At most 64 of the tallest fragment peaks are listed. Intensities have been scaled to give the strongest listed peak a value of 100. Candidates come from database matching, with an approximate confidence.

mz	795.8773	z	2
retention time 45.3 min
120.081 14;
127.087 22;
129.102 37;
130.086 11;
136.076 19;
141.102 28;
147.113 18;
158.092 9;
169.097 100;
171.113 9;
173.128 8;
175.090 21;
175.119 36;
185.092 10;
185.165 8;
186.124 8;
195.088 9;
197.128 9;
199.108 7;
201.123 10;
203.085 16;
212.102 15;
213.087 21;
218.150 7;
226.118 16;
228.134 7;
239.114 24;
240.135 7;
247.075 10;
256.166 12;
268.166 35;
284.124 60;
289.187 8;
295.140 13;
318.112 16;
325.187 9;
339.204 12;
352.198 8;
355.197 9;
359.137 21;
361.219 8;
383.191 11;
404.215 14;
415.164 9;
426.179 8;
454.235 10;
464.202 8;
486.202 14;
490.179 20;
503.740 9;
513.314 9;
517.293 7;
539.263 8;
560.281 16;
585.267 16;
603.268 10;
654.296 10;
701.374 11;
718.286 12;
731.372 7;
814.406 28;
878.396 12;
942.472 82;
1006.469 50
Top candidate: AMDPAVPNM(+15.99)MIDAAK
Estimated probability: 0.50
Alternatives: AMDPAVPNMM(+15.99)IDAAK [0.50]
The fragments leave the site open.
Organism: Homo sapiens | Precursor neutral mass: 1589.740 Da
What each peak is (top candidate):
ion	m/z
y1-H2O+	129.102
y1-NH3+	130.086
y1+	147.113
a2+	175.090
y2-NH3+	201.123
b2+	203.085
y2+	218.150
internal PAV	268.166
internal DPA	284.124
y3+	289.187
b3+	318.112
internal PNM(+15.99)	359.137
internal DPAV	383.191
y4+	404.215
b4+	415.164
b5+	486.202
internal PNM(+15.99)M	490.179
y9++	503.740
y5+	517.293
b6+	585.267
internal PNM(+15.99)MID	718.286
y7-CH4SO+	731.372
y9-CH4SO+	942.472
y9+	1006.469

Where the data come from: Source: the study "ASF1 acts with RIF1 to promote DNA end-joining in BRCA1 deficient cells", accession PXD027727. Sample from Homo sapiens. Conditions of this sample: strain: HEK293T; material: cells; genotype: overexpression of SFB-tagged ASF1B; treatment: bait: SFB-ASF1B; extract: tandem affinity purification. Proteolysis: trypsin. Acquisition details: instrument Q Exactive HF, fragmentation HCD.